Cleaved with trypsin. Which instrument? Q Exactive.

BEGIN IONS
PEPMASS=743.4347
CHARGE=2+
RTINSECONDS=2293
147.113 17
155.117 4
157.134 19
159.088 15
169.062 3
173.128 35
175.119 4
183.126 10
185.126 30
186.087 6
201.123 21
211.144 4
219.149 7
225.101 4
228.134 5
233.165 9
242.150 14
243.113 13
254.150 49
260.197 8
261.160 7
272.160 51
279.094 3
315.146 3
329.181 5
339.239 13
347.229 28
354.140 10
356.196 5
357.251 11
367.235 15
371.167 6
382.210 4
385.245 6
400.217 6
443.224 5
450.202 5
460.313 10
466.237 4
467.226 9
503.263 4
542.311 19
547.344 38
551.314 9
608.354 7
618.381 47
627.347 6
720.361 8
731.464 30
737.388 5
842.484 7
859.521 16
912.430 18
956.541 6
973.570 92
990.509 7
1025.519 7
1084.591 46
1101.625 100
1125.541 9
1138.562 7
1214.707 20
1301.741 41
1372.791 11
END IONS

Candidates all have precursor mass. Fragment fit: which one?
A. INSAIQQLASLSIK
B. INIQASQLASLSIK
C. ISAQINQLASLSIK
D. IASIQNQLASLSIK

D, peptide IASIQNQLASLSIK. Matches among the b and y ions: 11 for A, 11 for B, 15 for C and 18 for D.

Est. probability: 99%
Ions assigned:
147.113  y1
157.134  a2
173.128  int. SI-CO
185.126  b2
201.123  int. SI
242.150  int. IQ
254.150  b3-H2O
260.197  y2
272.160  b3
329.181  int. SIQ
347.229  y3
357.251  a4
367.235  b4-H2O
371.167  int. QNQ
385.245  b4
400.217  int. ASIQ
443.224  int. SIQN
460.313  y4
542.311  y10-H2O++
547.344  y5
551.314  y10++
618.381  y6
627.347  b6
731.464  y7
737.388  b7-H2O
859.521  y8
956.541  y9-NH3
973.570  y9
1084.591  y10-NH3
1101.625  y10
1214.707  y11
1301.741  y12
1372.791  y13